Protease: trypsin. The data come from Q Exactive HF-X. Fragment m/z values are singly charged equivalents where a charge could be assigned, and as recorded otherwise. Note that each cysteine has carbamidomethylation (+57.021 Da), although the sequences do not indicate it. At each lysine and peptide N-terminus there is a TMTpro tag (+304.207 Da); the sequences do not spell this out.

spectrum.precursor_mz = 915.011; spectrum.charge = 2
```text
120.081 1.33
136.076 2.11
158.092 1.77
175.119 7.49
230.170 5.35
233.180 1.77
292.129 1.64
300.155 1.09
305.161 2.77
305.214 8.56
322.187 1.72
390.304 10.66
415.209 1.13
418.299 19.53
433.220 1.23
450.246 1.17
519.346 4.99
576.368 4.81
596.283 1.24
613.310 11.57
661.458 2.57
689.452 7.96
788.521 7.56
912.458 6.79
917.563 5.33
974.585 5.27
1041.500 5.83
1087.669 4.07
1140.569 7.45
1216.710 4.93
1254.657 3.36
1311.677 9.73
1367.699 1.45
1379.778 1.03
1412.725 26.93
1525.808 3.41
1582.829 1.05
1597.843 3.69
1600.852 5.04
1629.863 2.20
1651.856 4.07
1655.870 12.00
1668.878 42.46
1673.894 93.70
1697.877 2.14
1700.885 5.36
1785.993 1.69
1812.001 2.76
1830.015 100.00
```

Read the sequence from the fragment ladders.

Precursor neutral mass is 1828.007 Da (m/z 915.011, charge state 2+).

y series read C-terminus first; origin at water plus a proton (19.018):
y1 175.119: +156.101 = R
y2 322.187: +147.068 = F
y3 450.246: +128.059 = Q
y4 613.310: +163.064 = Y
y(n) 912.458: +299.148 = a gap that could be L/I + W
y(n) 1041.500: +129.042 = E
y(n) 1140.569: +99.069 = V
From the last y ion up to MH+: 688.45 = a stretch of undetermined residues

b ions read from the N-terminal end; the starting point is a proton (1.007):
b1 418.299: +417.292 = L/I with the terminal +304.21
b2 519.346: +101.047 = T
b3 576.368: +57.022 = G
b4 689.452: +113.084 = L/I
b5 788.521: +99.069 = V
b6 917.563: +129.042 = E
b7 974.585: +57.022 = G
b8 1087.669: +113.084 = L/I
b9 1216.710: +129.041 = E
b10 1379.778: +163.068 = Y
MH+ minus water minus the last b ion: 431.23 = a stretch of undetermined residues

The matched sequence, ITGLVEGLEYQFR, has a theoretical mass of 1828.006 Da. Caveat: nothing in these steps tells L from I.

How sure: 0.99
Fragment annotation:
  120.081 immonium F
  136.076 immonium Y
  158.092 y1-17
  175.119 y1
  300.155 int EGL
  305.161 y2-17
  305.214 intact tag
  322.187 y2
  390.304 a1
  418.299 b1
  433.220 y3-17
  450.246 y3
  519.346 b2
  576.368 b3
  596.283 y4-17
  613.310 y4
  661.458 a4
  689.452 b4
  788.521 b5
  912.458 y7
  917.563 b6
  974.585 b7
  1041.500 y8
  1087.669 b8
  1140.569 y9
  1216.710 b9
  1379.778 b10